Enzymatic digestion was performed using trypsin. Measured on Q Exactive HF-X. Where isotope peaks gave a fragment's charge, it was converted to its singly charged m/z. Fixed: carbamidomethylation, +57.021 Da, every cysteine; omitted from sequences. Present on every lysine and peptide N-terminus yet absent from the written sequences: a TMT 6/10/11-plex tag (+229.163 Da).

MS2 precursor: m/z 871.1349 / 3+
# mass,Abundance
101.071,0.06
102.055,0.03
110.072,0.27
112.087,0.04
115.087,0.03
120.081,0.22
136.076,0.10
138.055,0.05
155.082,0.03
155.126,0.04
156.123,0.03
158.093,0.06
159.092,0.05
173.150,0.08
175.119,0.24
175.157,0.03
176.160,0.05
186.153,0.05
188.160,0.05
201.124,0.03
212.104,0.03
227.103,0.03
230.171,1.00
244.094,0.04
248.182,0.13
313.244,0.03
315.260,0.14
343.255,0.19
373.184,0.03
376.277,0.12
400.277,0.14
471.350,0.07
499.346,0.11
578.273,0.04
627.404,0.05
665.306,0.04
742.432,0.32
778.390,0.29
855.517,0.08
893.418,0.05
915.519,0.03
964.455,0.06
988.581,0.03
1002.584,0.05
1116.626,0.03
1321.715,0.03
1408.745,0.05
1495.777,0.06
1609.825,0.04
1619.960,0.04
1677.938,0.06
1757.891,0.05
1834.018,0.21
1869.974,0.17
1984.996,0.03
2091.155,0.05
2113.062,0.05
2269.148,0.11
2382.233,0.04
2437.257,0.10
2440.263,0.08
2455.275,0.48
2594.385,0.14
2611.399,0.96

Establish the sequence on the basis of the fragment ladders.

Precursor: m/z 871.1349; charge: 3+; neutral mass: 2610.383 Da.

y-ion ladder, read starting at the C-terminus, from H2O plus a proton (19.018):
y1 175.119: +156.101 = R
y? 578.273: +403.154 = a gap that this step does not resolve
y? 665.306: +87.033 = S
y? 778.390: +113.084 = L/I
y? 893.418: +115.028 = D
y? 964.455: +71.037 = A
y? 1321.715: +357.260 = K(+229.16)
y? 1408.745: +87.030 = S
y? 1495.777: +87.032 = S
y? 1609.825: +114.048 = N
y? 1869.974: +260.149 = perhaps F + L/I (order unknown)
y? 1984.996: +115.022 = D
y? 2113.062: +128.066 = Q
y? 2269.148: +156.086 = perhaps R, or G + V (order unknown)
How far from the last y ion to MH+? 342.24 = L/I with the terminal +229.16

b-ion series, N-terminus onward, starting at 1.007 (a proton):
b1 343.255: +342.248 = L/I with the terminal +229.16
b2 400.277: +57.022 = G
b3 499.346: +99.069 = V
b4 627.404: +128.058 = Q
b5 742.432: +115.028 = D
b6 855.517: +113.085 = L/I
b7 1002.584: +147.067 = F
b8 1116.626: +114.042 = N
b? 1834.018: +717.392 = a gap that this step does not resolve
b? 2091.155: +257.137 = perhaps R + T (order unknown)

From b 2091.155, y 578.273 and the neutral mass: 57.03 = G
From b 2091.155, y 175.119 and the neutral mass: 346.12 = perhaps C(+57.02) + W (order unknown)

Putting the steps together: LGVQDLFNSSKADLSG[346.12]R. This is not a full sequence. Read L as L or I.

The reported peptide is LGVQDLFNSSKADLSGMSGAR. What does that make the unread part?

The gap of 346.12 is MSGA, calculated 346.131.
Its calculated mass is 2610.384 Da, and the precursor gives 2610.383.

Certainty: 99%
Identified fragments: [(175.119, "y(1) +R"), (578.273, "y(6)"), (665.306, "y(7) +S"), (778.390, "y(8) +L"), (893.418, "y(9) +D"), (964.455, "y(10) +A"), (1321.715, "y(11) +K"), (1408.745, "y(12) +S"), (1495.777, "y(13) +S"), (1609.825, "y(14) +N"), (1869.974, "y(16) +LF"), (1984.996, "y(17) +D"), (2113.062, "y(18) +Q"), (2269.148, "y(20) +GV"), (343.255, "b(1) +L"), (400.277, "b(2) +G"), (499.346, "b(3) +V"), (627.404, "b(4) +Q"), (742.432, "b(5) +D"), (855.517, "b(6) +L"), (1002.584, "b(7) +F"), (1116.626, "b(8) +N"), (1834.018, "b(13)"), (2091.155, "b(16) +LSG"), (158.093, "y(1)-NH3"), (373.184, "y(4)-NH3"), (315.260, "a(1)"), (471.350, "a(3)"), (2611.399, "parent"), (201.124, "int. LS"), (244.094, "int. QD"), (101.071, "Q immonium"), (112.087, "R-NH3 immonium"), (120.081, "F immonium"), (230.171, "cleaved tag")]